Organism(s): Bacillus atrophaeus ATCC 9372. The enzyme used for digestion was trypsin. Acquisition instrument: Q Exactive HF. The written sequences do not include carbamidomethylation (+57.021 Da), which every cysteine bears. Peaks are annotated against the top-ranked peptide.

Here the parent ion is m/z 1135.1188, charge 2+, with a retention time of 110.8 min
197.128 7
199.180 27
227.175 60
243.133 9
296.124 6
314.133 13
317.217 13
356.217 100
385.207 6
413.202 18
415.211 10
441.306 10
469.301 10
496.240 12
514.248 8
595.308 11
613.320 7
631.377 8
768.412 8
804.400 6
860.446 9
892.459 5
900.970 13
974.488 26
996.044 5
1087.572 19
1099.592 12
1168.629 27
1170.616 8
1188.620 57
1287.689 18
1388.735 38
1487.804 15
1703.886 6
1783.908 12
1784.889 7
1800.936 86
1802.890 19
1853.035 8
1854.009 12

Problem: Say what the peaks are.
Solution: 317.22 is y3 | 631.38 is y6 | 860.45 is y8 | 974.49 is y9 | 1087.57 is y10 | 1188.62 is y11 | 1287.69 is y12 | 1388.74 is y13 | 1487.80 is y14 | 1703.89 is y16 | 1800.94 is y17 | 900.97 is y17(2+) | 227.18 is b2 | 356.22 is b3 | 469.30 is b4 | 1170.62 is y11-H2O | 1783.91 is y17-NH3 | 892.46 is y17-NH3(2+) | 199.18 is a2 | 441.31 is a4 | 243.13 is LE internal | 296.12 is PSE-H2O internal | 314.13 is PSE internal | 413.20 is PSEV internal | 514.25 is PSEVT internal | 613.32 is PSEVTV internal

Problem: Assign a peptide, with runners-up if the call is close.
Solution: LLEIPSEVTVTLNNDNTVAVK (confident)
Another precursor seems to contribute: GLLISAIRDNDPVVFLEHMK (2+, m/z 1134.11): 415.21 is y3 | 804.40 is y6 | 1099.59 is y9 | 1168.63 is b11